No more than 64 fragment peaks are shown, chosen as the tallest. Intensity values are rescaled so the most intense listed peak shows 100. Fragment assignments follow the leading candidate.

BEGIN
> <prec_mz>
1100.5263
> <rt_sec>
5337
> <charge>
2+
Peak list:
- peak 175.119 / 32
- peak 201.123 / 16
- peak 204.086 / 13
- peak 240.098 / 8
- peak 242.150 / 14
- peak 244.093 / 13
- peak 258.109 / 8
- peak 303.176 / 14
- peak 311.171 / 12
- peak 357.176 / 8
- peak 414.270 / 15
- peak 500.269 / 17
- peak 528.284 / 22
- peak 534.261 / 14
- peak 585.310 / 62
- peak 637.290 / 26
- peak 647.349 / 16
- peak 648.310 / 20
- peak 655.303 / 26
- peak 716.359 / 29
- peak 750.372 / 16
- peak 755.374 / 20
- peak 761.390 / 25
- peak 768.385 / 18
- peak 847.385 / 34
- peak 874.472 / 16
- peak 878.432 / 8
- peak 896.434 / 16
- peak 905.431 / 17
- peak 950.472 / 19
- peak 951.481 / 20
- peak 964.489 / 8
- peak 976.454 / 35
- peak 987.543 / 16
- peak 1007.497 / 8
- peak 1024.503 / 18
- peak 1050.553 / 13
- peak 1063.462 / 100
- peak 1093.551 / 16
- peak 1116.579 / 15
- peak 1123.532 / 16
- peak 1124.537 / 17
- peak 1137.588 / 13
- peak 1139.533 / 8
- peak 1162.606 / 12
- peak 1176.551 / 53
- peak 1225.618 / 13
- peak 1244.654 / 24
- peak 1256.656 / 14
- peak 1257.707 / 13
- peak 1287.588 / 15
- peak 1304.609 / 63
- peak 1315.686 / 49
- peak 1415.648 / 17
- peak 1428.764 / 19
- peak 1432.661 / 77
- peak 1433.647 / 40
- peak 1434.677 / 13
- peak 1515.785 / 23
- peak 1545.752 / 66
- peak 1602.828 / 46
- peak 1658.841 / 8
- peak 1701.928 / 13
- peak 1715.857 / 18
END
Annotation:
175.119  y1
303.176  y3
528.284  y5
585.310  y6
716.359  y7
847.385  y8
1063.462  y10
1176.551  y11
1304.609  y12
1432.661  y13
1545.752  y14
1658.841  y15
1715.857  y16
950.472  y18++
244.093  b3
655.303  b8
768.385  b9
896.434  b10
1024.503  b11
1137.588  b12
1287.588  y12-NH3
1415.648  y13-NH3
637.290  b8-H2O
750.372  b9-H2O
878.432  b10-H2O
201.123  internal IS
242.150  internal LQ
Proposed peptides:
1. DGAGPSGLLQQISEMMGPQGAR [0.99]
Elemental formula: C90H150N28O32S2
Monoisotopic mass: 2199.0412 Da
Precursor error: -1.4 ppm
Matched intensity: 55%
Observed mass: 2199.038 Da

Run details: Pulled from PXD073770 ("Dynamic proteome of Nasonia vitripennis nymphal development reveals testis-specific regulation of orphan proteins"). Sample species: Nasonia vitripennis. The peptides come from proteins digested with trypsin. Acquisition instrument: Q Exactive HF.